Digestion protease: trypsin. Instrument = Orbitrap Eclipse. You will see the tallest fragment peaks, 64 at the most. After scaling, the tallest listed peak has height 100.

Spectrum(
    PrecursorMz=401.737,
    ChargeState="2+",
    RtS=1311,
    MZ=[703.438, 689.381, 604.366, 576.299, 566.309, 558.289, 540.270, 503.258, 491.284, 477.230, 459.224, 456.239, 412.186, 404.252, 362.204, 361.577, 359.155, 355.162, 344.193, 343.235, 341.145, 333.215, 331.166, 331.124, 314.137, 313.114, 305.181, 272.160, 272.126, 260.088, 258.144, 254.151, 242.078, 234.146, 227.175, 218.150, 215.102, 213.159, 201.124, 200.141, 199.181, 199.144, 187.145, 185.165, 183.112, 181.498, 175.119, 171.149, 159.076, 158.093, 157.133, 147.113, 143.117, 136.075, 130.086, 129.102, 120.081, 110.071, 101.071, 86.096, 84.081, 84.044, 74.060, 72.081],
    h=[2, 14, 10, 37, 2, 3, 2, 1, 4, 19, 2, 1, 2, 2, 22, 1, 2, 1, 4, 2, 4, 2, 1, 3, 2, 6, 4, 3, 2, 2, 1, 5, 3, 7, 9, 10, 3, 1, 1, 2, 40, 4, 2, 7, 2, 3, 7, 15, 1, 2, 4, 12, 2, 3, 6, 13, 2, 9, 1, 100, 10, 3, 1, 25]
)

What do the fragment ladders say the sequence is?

Neutral mass 801.459 Da (precursor m/z 401.737, 2+).

The y ions, taken from the C-terminus, build up from water plus a proton (19.018):
y1 147.113: +128.095 = K
y2 218.150: +71.037 = A
y3 305.181: +87.031 = S
y4 362.204: +57.023 = G
y5 477.230: +115.026 = D
y6 576.299: +99.069 = V
y7 689.381: +113.082 = L/I
Subtract the last y ion from the whole peptide (MH+): 113.09 = L/I

The matched peptide is LLVDGSAK, calculated mass 801.460 Da. Telling L from I takes more than these masses.

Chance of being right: 0.99
Explained peaks: 72.081 [Imm-V] | 84.081 [Imm-K-NH3] | 86.096 [Imm-L/I] | 129.102 [y1-H2O+] | 130.086 [y1-NH3+] | 147.113 [y1+] | 159.076 [int SA] | 185.165 [int LV-CO] | 199.181 [a2+] | 200.141 [y2-H2O+] | 201.124 [y2-NH3+] | 213.159 [int LV] | 215.102 [int VD] | 218.150 [y2+] | 227.175 [b2+] | 242.078 [int DGS-H2O] | 260.088 [int DGS] | 272.126 [int VDG] | 305.181 [y3+] | 331.124 [int DGSA] | 344.193 [y4-H2O+] | 359.155 [int VDGS] | 362.204 [y4+] | 459.224 [y5-H2O+] | 477.230 [y5+] | 558.289 [y6-H2O+] | 576.299 [y6+] | 689.381 [y7+]
Apparently also in the isolation window: VVISAVSK, 2+, precursor 401.76. Ions: 199.144 [b2+] | 234.146 [y2+] | 333.215 [y3+] | 404.252 [y4+] | 491.284 [y5+] | 604.366 [y6+] | 703.438 [y7+]